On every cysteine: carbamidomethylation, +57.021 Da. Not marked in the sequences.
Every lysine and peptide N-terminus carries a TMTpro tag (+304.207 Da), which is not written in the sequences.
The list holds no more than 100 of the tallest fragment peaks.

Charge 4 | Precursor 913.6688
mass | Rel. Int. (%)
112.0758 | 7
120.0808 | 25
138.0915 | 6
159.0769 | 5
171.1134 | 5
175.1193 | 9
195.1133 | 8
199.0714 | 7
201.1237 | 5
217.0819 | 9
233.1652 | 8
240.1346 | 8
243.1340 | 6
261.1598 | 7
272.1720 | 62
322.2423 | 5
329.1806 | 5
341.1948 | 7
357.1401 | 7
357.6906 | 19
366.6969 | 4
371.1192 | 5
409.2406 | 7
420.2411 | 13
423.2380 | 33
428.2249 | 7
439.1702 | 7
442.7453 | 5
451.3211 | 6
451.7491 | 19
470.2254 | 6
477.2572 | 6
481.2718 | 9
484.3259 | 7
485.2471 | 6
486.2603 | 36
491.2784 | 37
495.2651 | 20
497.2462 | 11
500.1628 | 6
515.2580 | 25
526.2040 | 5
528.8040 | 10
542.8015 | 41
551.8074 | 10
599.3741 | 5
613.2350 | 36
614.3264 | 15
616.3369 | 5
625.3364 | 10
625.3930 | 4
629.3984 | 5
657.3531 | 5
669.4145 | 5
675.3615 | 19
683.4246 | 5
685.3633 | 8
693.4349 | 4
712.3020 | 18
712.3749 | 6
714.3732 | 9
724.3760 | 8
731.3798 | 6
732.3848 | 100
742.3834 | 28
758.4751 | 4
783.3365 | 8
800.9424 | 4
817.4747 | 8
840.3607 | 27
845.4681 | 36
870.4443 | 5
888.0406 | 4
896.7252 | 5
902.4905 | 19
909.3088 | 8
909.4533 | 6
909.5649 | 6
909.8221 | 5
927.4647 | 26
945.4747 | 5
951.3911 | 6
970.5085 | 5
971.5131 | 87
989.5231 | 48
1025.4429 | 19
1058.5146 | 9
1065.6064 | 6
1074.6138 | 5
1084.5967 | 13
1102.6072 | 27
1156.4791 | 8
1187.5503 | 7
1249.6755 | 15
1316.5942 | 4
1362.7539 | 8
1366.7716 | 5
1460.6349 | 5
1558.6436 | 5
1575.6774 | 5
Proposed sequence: DAPSGIGSIFLSASELEDGSEEMGQGAVSSS(ph)PR
Estimated probability: 0.90
Molecular formula: C143[13C]7H241N38[15N]2O61PS | Calculated monoisotopic mass: 3650.6620 Da | Precursor error: -4.3 ppm | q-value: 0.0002 | Protein's organism: Homo sapiens | Neutral mass: 3650.646 Da | Order not fixed by the main ion series: P3-S4, S12-E22, G24-Q25
Matched peaks: 120.0808 is imm. F, 159.0769 is internal-SA, 171.1134 is internal-GI, 175.1193 is y1, 199.0714 is internal-SE-H2O, 201.1237 is internal-SI, 217.0819 is internal-SE, 233.1652 is internal-IF-CO, 243.1340 is internal-EL, 261.1598 is internal-IF, 272.1720 is y2, 341.1948 is y3-H3PO4, 420.2411 is b1, 428.2249 is y4-H3PO4, 439.1702 is y3, 491.2784 is b2, 515.2580 is y5-H3PO4, 526.2040 is y4, 613.2350 is y5, 614.3264 is y6-H3PO4, 657.3531 is b4-H2O, 675.3615 is b4, 685.3633 is y7-H3PO4, 712.3020 is y6, 714.3732 is b5-H2O, 732.3848 is b5, 742.3834 is y8-H3PO4, 783.3365 is y7, 817.4747 is a6, 840.3607 is y8, 845.4681 is b6, 870.4443 is y9-H3PO4, 902.4905 is b7, 927.4647 is y10-H3PO4, 951.3911 is y9-NH3, 971.5131 is b8-H2O, 989.5231 is b8, 1025.4429 is y10, 1058.5146 is y11-H3PO4, 1074.6138 is a9, 1084.5967 is b9-H2O, 1102.6072 is b9, 1156.4791 is y11, 1187.5503 is y12-H3PO4, 1249.6755 is b10, 1316.5942 is y13-H3PO4, 1362.7539 is b11, 1575.6774 is y16-H3PO4

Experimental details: The specimen is from Homo sapiens. Recorded for this sample: strain: HEC-50B; material: cells; time: 12 days culture; extract: phosphopeptides (Fe-NTA enrichment); mixed conditions: wild type and MAPK14 knockout, 2D monolayer and 3D spheroid; fraction: 3. Digestion: trypsin. Note that the data were acquired on Orbitrap Exploris 480 with HCD fragmentation.